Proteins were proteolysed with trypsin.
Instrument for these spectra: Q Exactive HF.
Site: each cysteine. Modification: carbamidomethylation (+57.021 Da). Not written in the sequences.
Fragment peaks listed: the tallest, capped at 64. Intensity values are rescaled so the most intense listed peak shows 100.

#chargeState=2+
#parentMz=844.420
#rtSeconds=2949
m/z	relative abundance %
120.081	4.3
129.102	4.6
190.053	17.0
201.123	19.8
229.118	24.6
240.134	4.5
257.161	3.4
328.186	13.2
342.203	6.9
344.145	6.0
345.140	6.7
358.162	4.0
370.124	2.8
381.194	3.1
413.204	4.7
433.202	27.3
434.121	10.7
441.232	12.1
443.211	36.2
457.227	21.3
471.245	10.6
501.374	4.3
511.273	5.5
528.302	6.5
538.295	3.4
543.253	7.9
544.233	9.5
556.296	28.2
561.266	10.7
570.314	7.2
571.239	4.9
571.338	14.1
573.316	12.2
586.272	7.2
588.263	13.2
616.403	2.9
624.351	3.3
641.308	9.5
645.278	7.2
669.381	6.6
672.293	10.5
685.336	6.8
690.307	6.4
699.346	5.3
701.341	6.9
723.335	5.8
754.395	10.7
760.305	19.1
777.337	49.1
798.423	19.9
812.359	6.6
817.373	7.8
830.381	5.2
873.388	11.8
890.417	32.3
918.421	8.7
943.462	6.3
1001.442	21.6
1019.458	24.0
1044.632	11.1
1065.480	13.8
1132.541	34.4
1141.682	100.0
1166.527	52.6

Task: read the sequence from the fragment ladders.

At charge 2+, a precursor m/z of 844.420 gives a neutral mass of 1686.825 Da.

Reading the y ions from the C-terminus, with water plus a proton (19.018) as the start:
y 433.202: +414.184 = a gap of unknown composition
y 561.266: +128.064 = Q
y 690.307: +129.041 = E
y 777.337: +87.030 = S
y 890.417: +113.080 = L/I
y 1019.458: +129.041 = E
y 1132.541: +113.083 = L/I
Remainder from the last y ion to MH+: 555.29 = a gap of unknown composition

Starting from a proton (1.007), the b series reads from the N-terminus:
b2 229.118: +228.111 = possibly D + L/I, or E + V, or M + P
b3 328.186: +99.068 = V
b4 443.211: +115.025 = D
b5 556.296: +113.085 = L/I
b6 669.381: +113.085 = L/I
b7 798.423: +129.042 = E

Result: (228.111 Da)VDLLELSEQ(414.184 Da), incomplete where a mass is shown. Mass does not tell L from I, so L stands for either.

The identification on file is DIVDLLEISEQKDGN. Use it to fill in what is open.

228.111 Da is DI, whose residues add up to 228.111.
414.184 Da is KDGN, whose residues add up to 414.186.
Its calculated mass is 1686.831 Da, and the precursor gives 1686.825.

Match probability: 99%
What each peak is: [(201.123, "a2"), (229.118, "b2"), (257.161, "internal QK"), (328.186, "b3"), (342.203, "internal DLL"), (345.140, "internal SEQ"), (433.202, "y4"), (443.211, "b4"), (471.245, "internal DLLE"), (528.302, "a5"), (538.295, "b5-H2O"), (543.253, "y5-H2O"), (544.233, "y5-NH3"), (556.296, "b5"), (561.266, "y5"), (669.381, "b6"), (672.293, "y6-H2O"), (690.307, "y6"), (760.305, "y7-NH3"), (777.337, "y7"), (798.423, "b7"), (873.388, "y8-NH3"), (890.417, "y8"), (1001.442, "y9-H2O"), (1019.458, "y9"), (1132.541, "y10")]